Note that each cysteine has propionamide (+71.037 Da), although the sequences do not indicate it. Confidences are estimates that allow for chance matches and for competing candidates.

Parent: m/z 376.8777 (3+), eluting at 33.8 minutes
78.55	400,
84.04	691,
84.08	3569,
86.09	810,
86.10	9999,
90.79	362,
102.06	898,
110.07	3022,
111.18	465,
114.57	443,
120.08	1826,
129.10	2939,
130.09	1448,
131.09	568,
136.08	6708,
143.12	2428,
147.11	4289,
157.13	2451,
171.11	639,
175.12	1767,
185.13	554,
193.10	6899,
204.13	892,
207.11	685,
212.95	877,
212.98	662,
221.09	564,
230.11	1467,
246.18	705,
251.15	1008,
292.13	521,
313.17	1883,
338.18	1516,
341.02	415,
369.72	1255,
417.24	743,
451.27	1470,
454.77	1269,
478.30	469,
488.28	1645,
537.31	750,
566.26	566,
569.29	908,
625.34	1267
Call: GYGIIHAGGVGK (0.99)
Calculated monoisotopic mass: 1127.6087 Da
Explained intensity: 70%
Cleavages seen: 7 of 11
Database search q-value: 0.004
Taxon: Bos taurus
Precursor neutral mass: 1127.611 Da
Cleavage: one end was not made by the enzyme
Peak assignments:
86.10	immonium L/I
193.10	a2
136.08	immonium Y
147.11	y1
84.08	immonium K-NH3
110.07	immonium H
129.10	y1-H2O
143.12	GI-CO internal
313.17	y7^2+
488.28	y6
130.09	y1-NH3
454.77	y10^2+
625.34	y7
369.72	y8^2+
251.15	IH internal
204.13	y2
417.24	y5
171.11	GI internal
221.09	b2

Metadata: The material is from Bos taurus. Recorded for this sample: strain: German Holstein; material: kidney cortex and medulla; medium: total mixed ration, 15% crude protein. For digestion, trypsin was used. Acquired on Q Exactive HF.